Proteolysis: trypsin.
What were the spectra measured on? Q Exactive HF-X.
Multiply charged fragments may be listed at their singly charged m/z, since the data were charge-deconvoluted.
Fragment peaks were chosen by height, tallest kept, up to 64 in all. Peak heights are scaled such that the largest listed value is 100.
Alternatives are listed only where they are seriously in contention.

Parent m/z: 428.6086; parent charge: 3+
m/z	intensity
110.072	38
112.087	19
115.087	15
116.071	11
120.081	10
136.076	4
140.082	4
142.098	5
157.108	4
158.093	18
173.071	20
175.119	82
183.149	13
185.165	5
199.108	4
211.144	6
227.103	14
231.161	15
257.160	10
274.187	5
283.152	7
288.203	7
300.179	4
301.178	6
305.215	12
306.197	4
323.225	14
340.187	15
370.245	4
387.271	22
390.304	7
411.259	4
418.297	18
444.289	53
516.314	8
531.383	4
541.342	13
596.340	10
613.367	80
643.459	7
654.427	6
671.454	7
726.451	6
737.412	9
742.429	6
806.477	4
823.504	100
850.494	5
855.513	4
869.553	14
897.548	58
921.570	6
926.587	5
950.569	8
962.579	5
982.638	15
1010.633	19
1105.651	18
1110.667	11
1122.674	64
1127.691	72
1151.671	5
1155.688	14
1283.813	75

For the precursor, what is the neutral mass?
1282.804 Da, the result of (m/z minus 1.00728) times 3.

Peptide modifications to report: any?
Yes. Modification entry: a TMTpro tag on the N-terminus.

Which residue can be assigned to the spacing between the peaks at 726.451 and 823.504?
The interval measures 97.053 and matches proline (P), residue mass 97.053.

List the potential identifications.
  (tmtpro)-RPLPELVR, secure, 99%

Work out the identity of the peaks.
112.087 immonium R-NH3, 157.108 y1-H2O, 158.093 y1-NH3, 175.119 y1, 183.149 PL-CO internal, 199.108 PE-CO internal, 211.144 PL internal, 227.103 PE internal, 231.161 b1++, 257.160 y2-NH3, 274.187 y2, 305.215 intact tag, 340.187 LPE internal, 370.245 y3-NH3, 387.271 y3, 516.314 y4, 541.342 b2-NH3, 596.340 y5-NH3, 613.367 y5, 643.459 a3, 654.427 b3-NH3, 671.454 b3, 726.451 y6, 806.477 y7-NH3, 823.504 y7, 869.553 a5, 897.548 b5, 982.638 a6, 1010.633 b6, 1283.813 precursor

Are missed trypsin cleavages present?
None were missed.

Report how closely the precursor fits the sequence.
The error is -0.5 ppm, given a calculated m/z of 428.6088.

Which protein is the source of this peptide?
Ubiquitin carboxyl-terminal hydrolase 13 (USP13, Q92995), residues 529 to 536.